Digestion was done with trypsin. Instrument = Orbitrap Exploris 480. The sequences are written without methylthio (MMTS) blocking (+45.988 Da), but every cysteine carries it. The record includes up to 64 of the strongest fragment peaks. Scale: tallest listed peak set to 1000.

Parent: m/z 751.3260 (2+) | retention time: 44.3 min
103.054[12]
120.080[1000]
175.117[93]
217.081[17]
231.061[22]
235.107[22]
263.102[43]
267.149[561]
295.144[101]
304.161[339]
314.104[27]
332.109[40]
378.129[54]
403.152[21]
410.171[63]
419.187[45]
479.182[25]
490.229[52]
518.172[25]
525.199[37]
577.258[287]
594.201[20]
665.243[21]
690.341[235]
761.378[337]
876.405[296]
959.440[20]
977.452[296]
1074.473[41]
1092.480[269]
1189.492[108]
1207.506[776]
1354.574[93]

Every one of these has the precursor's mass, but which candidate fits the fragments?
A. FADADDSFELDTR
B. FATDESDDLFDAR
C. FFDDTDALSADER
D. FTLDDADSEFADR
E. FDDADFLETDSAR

C, peptide FFDDTDALSADER. Ion types: b and y; matched: 2 for A, 2 for B, 15 for C, 2 for D and 4 for E.

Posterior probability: 99%
Peak annotations:
120.08 Imm-F
1207.51 y(11)
267.15 a(2)
304.16 y(2)
761.38 y(7)
876.41 y(8)
977.45 y(9)
577.26 y(5)
1092.48 y(10)
690.34 y(6)
1189.49 y(11)-H2O
295.14 b(2)
1354.57 y(12)
175.12 y(1)
410.17 b(3)
378.13 internal-FDD
490.23 y(4)
419.19 y(3)
263.10 internal-FD
1074.47 y(10)-H2O
332.11 internal-DDT
525.20 b(4)
231.06 internal-DD
235.11 internal-FD-CO
959.44 y(9)-H2O
217.08 internal-DT